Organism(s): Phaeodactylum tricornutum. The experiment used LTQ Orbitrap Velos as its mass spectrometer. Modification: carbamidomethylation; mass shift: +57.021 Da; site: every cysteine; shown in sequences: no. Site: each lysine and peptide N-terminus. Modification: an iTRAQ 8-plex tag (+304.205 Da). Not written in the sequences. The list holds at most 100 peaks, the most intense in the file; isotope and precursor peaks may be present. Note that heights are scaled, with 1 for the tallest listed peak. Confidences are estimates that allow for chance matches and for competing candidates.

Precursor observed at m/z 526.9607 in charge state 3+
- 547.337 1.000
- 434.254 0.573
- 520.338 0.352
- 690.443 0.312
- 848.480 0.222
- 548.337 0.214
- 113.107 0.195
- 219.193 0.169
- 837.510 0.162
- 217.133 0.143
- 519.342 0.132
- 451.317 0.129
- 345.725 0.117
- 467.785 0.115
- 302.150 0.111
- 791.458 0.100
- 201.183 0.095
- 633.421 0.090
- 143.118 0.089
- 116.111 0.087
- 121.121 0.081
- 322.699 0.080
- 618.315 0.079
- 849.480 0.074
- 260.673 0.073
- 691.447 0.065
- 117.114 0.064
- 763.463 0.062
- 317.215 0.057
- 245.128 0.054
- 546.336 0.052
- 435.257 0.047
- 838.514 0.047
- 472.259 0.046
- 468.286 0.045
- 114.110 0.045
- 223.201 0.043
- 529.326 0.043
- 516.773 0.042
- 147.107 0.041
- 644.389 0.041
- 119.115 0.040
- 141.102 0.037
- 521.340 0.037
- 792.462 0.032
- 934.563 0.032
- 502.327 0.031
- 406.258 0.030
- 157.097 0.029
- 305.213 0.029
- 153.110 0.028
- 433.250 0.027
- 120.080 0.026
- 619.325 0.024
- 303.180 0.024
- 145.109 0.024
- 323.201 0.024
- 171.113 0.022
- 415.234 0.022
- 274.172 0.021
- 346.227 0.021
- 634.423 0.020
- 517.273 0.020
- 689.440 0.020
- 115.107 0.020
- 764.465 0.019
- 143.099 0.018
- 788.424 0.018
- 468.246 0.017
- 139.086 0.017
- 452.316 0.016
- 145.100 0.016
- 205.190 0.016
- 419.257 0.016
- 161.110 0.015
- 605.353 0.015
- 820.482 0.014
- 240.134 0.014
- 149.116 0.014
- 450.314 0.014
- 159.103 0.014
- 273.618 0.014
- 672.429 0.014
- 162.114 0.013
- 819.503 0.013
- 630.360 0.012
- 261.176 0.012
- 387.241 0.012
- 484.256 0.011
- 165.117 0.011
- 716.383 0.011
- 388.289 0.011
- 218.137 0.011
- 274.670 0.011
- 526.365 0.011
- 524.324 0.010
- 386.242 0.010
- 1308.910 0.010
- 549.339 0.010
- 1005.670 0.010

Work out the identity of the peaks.
ion	m/z
y1 +K	451.317
y2 +S[Phospho]	618.315
y4 +GL	788.424
y5++ +F	468.246
y6++ +P	516.773
b1 +E	434.254
b2 +L	547.337
b3 +P	644.389
b4 +F	791.458
b5 +G	848.480
y2-H3PO4	520.338
y2-H3PO4++	260.673
y3-H3PO4	633.421
y3-H3PO4++	317.215
y4-H3PO4	690.443
y4-H3PO4++	345.725
y5-H3PO4	837.510
y5-H3PO4++	419.257
y6-H3PO4	934.563
y6-H3PO4++	467.785
y7-H3PO4++	524.324
b2-H2O	529.326
a1	406.258
a2	519.342
a4	763.463
a5	820.482
internal-GL-CO	143.118
internal-GL	171.113
internal-PF-CO	217.133
internal-PF	245.128
internal-PFG	302.150
internal-LPFG	415.234
intact tag	305.213
tag reporter	113.107
tag reporter	114.110
tag reporter	115.107
tag reporter	116.111
tag reporter	117.114
tag reporter	119.115
tag reporter	121.121
internal-PF-CO isotope	218.137
y2-H3PO4++ isotope	261.176
y4-H3PO4++ isotope	346.227
b1 isotope	435.257
y1 isotope	452.316
y6-H3PO4++ isotope	468.286
y6++ isotope	517.273
y2-H3PO4 isotope	521.340
b2 isotope	548.337
b2 2nd isotope	549.339
y2 isotope	619.325
y3-H3PO4 isotope	634.423
y4-H3PO4 isotope	691.447
a4 isotope	764.465
b4 isotope	792.462
y5-H3PO4 isotope	838.514
b5 isotope	849.480

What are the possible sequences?
ELPFGLS[Phospho]K, 99%

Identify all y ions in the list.
y1, y2, y4, y5 and y6.

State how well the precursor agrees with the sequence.
Error in ppm: -4.9 (calculated m/z 526.9633).

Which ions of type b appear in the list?
b1, b2, b3, b4 and b5.